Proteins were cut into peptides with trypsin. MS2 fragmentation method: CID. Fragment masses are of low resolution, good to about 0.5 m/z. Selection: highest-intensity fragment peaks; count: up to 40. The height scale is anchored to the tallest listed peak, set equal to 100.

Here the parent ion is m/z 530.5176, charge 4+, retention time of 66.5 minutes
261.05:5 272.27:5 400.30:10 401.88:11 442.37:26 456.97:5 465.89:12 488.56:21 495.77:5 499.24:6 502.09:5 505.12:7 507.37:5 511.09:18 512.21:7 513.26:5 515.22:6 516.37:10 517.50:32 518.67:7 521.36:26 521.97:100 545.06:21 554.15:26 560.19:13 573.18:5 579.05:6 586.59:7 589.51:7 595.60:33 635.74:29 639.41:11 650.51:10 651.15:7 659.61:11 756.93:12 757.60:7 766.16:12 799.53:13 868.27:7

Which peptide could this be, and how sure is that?
- DHGLTDYQTIRETFGLPR - very high

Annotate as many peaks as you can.
272.27  y2
401.88  b7(2+)
442.37  y4
465.89  b8(2+)
488.56  y8(2+) or y12-18(3+)
511.09  b13(3+)
516.37  b9(2+)
545.06  y9(2+)
560.19  b14(3+)
589.51  y5
595.60  y10(2+)
639.41  b6
650.51  y11-18(2+) or b11(2+)
659.61  y11(2+)
756.93  b13-18(2+)
766.16  b13(2+)

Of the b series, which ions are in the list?
b6, b7, b8, b9, b13 and b14.

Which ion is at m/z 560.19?
The peak at m/z 560.19 is the ion b14(3+), which here means the first 14 residues (DHGLTDYQTIRETF), charge 3+.

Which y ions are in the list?
y2, y4, y5, y9, y10 and y11.

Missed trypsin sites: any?
1 missed: after R11.